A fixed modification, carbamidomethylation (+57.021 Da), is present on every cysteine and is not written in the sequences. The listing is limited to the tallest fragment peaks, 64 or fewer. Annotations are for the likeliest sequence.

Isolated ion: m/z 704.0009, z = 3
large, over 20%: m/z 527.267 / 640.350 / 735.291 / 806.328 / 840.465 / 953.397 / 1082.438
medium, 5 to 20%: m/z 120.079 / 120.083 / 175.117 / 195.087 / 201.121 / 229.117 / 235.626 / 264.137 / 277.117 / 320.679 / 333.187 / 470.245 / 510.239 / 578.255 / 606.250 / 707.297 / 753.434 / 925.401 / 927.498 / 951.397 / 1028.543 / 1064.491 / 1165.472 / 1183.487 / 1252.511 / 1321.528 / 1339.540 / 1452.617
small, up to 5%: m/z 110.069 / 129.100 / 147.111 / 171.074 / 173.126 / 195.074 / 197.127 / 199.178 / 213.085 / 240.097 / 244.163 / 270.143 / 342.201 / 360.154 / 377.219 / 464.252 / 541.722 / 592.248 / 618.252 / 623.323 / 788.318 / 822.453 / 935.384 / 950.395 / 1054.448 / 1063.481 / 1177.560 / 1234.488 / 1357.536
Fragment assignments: imm(H) at 110.069 | imm(F) at 120.079 | internal SL-CO at 173.126 | y1 at 175.117 | internal GH at 195.087 | a2 at 197.127 | internal SL at 201.121 | y4++ at 235.626 | y5++ at 264.137 | internal FE at 277.117 | y6++ at 320.679 | y3 at 333.187 | y7++ at 377.219 | y9++ at 464.252 | y4 at 470.245 | y5-NH3 at 510.239 | y5 at 527.267 | b9++ at 541.722 | a5 at 578.255 | b10++ at 592.248 | b5 at 606.250 | y6-NH3 at 623.323 | y6 at 640.350 | a6 at 707.297 | b6 at 735.291 | y7 at 753.434 | b7-H2O at 788.318 | b7 at 806.328 | y8-H2O at 822.453 | y8 at 840.465 | a8 at 925.401 | y9 at 927.498 | b8-H2O at 935.384 | b8 at 953.397 | y10 at 1028.543 | a9 at 1054.448 | b9 at 1082.438 | b10-H2O at 1165.472 | b10 at 1183.487 | b11-H2O at 1252.511 | b12-H2O at 1339.540 | b13-H2O at 1452.617
Proposed peptide: [Gln->pyro-Glu]-QLEDHEAFETSSLIGHSAR 99%
Formula: C90H136N26O33
Precursor error: +2.2 ppm
Share of listed intensity explained: 86%
Cleavages seen: 13 of 18
Measured neutral mass: 2108.981 Da
Stretches of unproven order: Q1-H5, S17-A18

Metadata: Origin (species): Homo sapiens. Experimental condition: clinical group: histologically normal; time: adult; material: CD8+ T cells; extract: basic reversed-phase peptide fractionation; method: basic reversed-phase fractionation, LTQ Orbitrap Elite; fraction: 08. Proteolysis was carried out with trypsin. Fragmented using HCD.